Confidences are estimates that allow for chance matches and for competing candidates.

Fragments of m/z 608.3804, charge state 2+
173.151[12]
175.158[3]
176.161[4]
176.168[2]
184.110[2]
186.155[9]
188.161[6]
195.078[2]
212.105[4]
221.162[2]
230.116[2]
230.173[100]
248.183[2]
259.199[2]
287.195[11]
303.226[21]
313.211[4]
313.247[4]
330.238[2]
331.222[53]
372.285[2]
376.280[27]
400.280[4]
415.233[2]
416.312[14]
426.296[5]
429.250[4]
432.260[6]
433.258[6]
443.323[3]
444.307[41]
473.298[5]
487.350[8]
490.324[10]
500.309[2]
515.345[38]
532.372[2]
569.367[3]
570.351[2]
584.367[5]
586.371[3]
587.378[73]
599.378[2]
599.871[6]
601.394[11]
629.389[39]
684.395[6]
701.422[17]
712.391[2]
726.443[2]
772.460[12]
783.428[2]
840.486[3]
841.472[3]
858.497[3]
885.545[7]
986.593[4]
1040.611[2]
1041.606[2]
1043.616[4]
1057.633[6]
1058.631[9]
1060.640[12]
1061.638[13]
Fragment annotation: 376.280 -> y1, 490.324 -> y2, 587.378 -> y3, 701.422 -> y4, 772.460 -> y5, 885.545 -> y6, 331.222 -> b1, 444.307 -> b2, 515.345 -> b3, 629.389 -> b4, 726.443 -> b5, 840.486 -> b6, 473.298 -> y2-NH3, 569.367 -> y3-H2O, 570.351 -> y3-NH3, 684.395 -> y4-NH3, 426.296 -> b2-H2O, 303.226 -> a1, 416.312 -> a2, 487.350 -> a3, 601.394 -> a4, 599.378 -> parent-H2O++, 599.871 -> parent-NH3++, 184.110 -> internal NP-CO, 212.105 -> internal NP, 230.173 -> tag ion
Top candidate: [+229.1629]-TLANPNK[+229.1629] [secure]
Modified residues: a TMT 6/10/11-plex tag on the N-terminus and a TMT 6/10/11-plex tag on K7 | Precursor mass error: +6.1 ppm | Backbone bonds with an ion: 6 of 6 | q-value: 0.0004 | Protein's organism: Desulfitobacterium hafniense | Precursor neutral mass: 1214.746 Da | Order taken from the database: none

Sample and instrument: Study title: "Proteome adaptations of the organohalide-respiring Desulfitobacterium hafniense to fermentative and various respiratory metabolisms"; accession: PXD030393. Sampled organism(s): Desulfitobacterium hafniense DCB-2. Sample details: strain: DCB-2; material: cells; extract: OFF-Gel peptide fraction; fraction: 12. The peptides come from proteins digested with trypsin. The spectra come from Orbitrap Fusion Lumos, and fragmentation was by HCD.